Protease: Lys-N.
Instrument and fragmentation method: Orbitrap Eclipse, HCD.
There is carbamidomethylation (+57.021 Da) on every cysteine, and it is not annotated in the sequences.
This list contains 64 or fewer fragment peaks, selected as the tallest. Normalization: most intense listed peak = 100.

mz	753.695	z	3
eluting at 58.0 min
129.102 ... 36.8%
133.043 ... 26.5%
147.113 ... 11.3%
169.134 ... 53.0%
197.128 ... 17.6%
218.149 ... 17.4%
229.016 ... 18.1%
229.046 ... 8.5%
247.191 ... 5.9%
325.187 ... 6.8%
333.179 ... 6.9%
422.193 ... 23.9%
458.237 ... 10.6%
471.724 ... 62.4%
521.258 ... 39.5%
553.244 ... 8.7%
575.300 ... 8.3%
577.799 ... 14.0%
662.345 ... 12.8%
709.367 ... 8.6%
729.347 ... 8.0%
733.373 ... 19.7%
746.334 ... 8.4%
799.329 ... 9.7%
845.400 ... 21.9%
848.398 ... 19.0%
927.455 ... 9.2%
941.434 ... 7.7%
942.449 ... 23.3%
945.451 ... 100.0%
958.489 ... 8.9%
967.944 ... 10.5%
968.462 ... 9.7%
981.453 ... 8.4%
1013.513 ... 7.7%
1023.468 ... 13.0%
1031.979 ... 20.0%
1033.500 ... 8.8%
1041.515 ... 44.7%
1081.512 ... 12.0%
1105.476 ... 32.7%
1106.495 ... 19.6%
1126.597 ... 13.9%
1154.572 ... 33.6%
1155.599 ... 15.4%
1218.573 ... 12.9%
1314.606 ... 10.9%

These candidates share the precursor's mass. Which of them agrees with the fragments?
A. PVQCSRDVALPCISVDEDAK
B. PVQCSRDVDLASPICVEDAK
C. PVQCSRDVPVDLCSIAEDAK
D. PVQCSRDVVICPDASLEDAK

(D)

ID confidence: 99%
Explained peaks: 129.102 y1-H2O+ | 133.043 C(cam) immonium | 147.113 y1+ | 169.134 a2+ | 197.128 b2+ | 218.149 y2+ | 325.187 b3+ | 333.179 y3+ | 422.193 b7++ | 458.237 int(SRDV) | 471.724 b8++ | 521.258 b9++ | 553.244 y10++ | 575.300 y5+ | 577.799 b10++ | 662.345 y6+ | 733.373 y7+ | 848.398 y8+ | 927.455 y9-H2O+ | 942.449 b8+ | 945.451 y9+ | 967.944 y17++ | 1013.513 a9+ | 1023.468 y18-NH3++ | 1031.979 y18++ | 1041.515 b9+ | 1081.512 y19++ | 1105.476 y10+ | 1218.573 y11+ | 1314.606 b11+